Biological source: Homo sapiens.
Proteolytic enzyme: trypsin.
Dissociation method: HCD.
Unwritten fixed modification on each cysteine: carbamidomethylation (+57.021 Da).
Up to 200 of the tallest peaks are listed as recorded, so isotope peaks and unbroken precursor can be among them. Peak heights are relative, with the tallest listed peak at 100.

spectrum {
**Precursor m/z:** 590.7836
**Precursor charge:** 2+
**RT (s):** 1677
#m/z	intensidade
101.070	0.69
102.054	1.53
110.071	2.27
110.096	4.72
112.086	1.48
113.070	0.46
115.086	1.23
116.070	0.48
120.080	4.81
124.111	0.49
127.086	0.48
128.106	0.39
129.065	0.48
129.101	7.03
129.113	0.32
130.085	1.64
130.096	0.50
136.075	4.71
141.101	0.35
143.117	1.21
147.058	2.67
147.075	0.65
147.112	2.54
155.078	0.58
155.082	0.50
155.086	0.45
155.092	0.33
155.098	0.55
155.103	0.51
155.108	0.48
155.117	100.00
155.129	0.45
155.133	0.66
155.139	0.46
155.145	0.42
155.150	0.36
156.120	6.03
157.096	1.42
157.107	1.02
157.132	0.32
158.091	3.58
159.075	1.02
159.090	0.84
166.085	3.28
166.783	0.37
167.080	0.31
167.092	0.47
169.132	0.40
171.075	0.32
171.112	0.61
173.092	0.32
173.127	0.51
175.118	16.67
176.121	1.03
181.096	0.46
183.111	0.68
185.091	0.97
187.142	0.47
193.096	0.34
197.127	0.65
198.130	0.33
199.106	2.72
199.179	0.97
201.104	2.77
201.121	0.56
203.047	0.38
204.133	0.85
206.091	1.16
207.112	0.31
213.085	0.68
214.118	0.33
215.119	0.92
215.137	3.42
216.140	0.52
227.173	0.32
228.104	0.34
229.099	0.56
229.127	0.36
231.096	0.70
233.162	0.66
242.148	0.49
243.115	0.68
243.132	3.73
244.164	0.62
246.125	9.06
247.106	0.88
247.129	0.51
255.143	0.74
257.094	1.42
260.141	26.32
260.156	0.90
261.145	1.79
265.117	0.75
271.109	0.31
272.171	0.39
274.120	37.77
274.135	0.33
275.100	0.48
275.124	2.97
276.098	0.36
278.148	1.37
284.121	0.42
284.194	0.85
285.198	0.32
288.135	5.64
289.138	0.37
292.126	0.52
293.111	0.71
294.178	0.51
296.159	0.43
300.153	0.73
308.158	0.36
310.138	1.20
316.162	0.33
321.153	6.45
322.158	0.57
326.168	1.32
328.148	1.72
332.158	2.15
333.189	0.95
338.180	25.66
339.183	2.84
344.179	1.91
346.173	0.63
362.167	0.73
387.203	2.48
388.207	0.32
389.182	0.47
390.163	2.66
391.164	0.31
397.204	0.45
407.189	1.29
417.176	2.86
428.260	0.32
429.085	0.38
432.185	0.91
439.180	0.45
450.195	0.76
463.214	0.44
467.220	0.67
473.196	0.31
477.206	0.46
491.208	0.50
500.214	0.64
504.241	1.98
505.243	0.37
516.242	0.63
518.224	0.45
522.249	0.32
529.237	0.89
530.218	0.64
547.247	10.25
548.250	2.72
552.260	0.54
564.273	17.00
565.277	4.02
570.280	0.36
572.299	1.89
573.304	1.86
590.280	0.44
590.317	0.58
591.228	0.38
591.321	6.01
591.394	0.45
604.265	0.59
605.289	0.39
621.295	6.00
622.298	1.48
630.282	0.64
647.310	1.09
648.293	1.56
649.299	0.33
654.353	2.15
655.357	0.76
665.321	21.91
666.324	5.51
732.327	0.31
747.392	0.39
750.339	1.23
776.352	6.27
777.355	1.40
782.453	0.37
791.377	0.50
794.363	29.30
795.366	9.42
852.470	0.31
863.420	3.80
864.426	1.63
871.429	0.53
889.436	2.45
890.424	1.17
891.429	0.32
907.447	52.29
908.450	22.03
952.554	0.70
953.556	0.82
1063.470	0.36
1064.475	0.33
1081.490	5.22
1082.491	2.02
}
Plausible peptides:
1. [Carbamyl]-VMLETPEYR, very high
Molecular formula: C51H81N13O17S | Precursor error: -5.7 ppm | Share of listed intensity explained: 55% | Measured neutral mass: 1179.553 Da | Order not fixed by the main ion series: V1-M2
Annotation:
102.054  imm E
112.086  imm R-NH3
115.086  a1
129.113  imm R
136.075  imm Y
157.107  y1-H2O
158.091  y1-NH3
171.112  internal TP-CO
175.118  y1
176.121  y1 M+1
181.096  internal TP-H2O
199.106  internal TP
213.085  internal ET-H2O
215.137  internal LE-CO
216.140  internal LE-CO M+1
231.096  internal ET
243.132  internal LE
246.125  a2
247.129  a2 M+1
265.117  internal EY-CO
274.120  b2
275.100  internal EY-H2O
275.124  b2 M+1
293.111  internal EY
310.138  internal ETP-H2O
321.153  y2-NH3
322.158  y2-NH3 M+1
326.168  internal LET-H2O
328.148  internal ETP
338.180  y2
339.183  y2 M+1
344.179  internal LET
387.203  b3
388.207  b3 M+1
390.163  internal PEY
391.164  internal PEY M+1
450.195  y3-NH3
467.220  y3
491.208  internal TPEY
516.242  b4
547.247  y4-NH3
548.250  y4-NH3 M+1
564.273  y4
565.277  y4 M+1
647.310  y5-H2O
648.293  y5-NH3
649.299  y5-NH3 M+1
665.321  y5
666.324  y5 M+1
776.352  y6-H2O
777.355  y6-H2O M+1
794.363  y6
795.366  y6 M+1
889.436  y7-H2O
890.424  y7-NH3
891.429  y7-NH3 M+1
907.447  y7
908.450  y7 M+1